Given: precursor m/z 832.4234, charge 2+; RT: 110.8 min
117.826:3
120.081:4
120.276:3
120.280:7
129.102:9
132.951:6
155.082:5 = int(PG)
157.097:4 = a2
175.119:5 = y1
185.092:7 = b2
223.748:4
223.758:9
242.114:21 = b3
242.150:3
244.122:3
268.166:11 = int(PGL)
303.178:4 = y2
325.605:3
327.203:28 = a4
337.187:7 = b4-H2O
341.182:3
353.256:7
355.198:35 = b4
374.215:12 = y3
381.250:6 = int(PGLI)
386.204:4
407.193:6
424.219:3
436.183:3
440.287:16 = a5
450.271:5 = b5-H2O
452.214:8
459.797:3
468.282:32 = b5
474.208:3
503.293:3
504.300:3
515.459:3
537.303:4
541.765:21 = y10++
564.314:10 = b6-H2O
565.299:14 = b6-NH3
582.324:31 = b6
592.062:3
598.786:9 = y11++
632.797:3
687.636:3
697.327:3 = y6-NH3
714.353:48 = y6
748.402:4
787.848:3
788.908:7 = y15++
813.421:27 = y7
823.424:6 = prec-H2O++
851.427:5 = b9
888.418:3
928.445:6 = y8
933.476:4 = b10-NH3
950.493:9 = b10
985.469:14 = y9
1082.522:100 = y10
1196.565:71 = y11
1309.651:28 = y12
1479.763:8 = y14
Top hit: SPGLINPGDVPQDAQR
Conf.: near certain
Modified residues: none
Calculated monoisotopic mass: 1662.8325 Da
Mass error: -0.2 ppm
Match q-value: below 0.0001
Stretches of unproven order: P11-D13

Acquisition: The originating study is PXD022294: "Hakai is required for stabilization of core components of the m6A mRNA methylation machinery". Derived from Drosophila melanogaster. The sample: strain: S2R+; material: cells; genotype: control knockdown (lacZ dsRNA). Digestion protease: trypsin. Run on Q Exactive Plus, fragmented with HCD.